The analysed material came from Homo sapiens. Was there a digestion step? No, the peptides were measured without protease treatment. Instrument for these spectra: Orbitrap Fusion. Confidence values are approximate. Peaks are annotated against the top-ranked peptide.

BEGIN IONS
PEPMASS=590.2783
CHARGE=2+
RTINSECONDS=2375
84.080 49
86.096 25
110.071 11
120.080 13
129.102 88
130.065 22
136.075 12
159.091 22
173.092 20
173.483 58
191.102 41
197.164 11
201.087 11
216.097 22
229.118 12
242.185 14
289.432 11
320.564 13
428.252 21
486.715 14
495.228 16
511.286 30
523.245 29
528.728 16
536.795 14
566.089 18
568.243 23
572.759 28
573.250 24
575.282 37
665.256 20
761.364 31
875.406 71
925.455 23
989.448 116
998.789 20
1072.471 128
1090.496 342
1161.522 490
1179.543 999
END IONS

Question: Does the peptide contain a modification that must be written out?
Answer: Yes. On the peptide: oxidation on M5.

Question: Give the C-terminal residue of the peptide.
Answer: Residue: alanine (A).

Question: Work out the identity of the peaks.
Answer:
  191.102 y2 +TA
  242.185 b2 +KL
  428.252 b4 +GE
  575.282 b5 +M(ox)
  761.364 b6 +W
  875.406 b7 +N
  989.448 b8 +N
  495.228 b8++
  1090.496 b9 +T
  173.092 y2-H2O
  511.286 b5-CH4SO
  925.455 b8-CH4SO
  486.715 b8-NH3++
  1179.543 p
  84.080 Imm-K-NH3
  86.096 Imm-L/I
  159.091 Imm-W

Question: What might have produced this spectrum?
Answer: KLGEM(ox)WNNTA (99%)